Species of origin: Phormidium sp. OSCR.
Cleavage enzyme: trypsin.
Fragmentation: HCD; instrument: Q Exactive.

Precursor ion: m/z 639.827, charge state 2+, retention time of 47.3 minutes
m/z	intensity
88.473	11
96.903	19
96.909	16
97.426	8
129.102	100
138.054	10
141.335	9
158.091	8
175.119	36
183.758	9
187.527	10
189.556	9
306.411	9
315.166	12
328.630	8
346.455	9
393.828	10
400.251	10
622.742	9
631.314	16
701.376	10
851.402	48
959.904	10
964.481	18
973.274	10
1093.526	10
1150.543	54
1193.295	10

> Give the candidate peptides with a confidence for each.
KGEINC[+57.0215]TISTR
P(correct): 0.99

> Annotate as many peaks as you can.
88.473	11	?
96.903	19	?
96.909	16	?
97.426	8	?
129.102	100	?
138.054	10	?
141.335	9	?
158.091	8	y1-NH3
175.119	36	y1
183.758	9	?
187.527	10	?
189.556	9	?
306.411	9	?
315.166	12	b3
328.630	8	?
346.455	9	?
393.828	10	?
400.251	10	?
622.742	9	?
631.314	16	p-NH3^2
701.376	10	?
851.402	48	y7
959.904	10	?
964.481	18	y8
973.274	10	?
1093.526	10	y9
1150.543	54	y10
1193.295	10	?

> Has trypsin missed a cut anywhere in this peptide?
Total missed: 1 (after K1).

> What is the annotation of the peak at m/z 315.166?
It is b3 at m/z 315.166: the first 3 residues (KGE), charge 1+.

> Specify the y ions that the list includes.
y1, y7, y8, y9 and y10.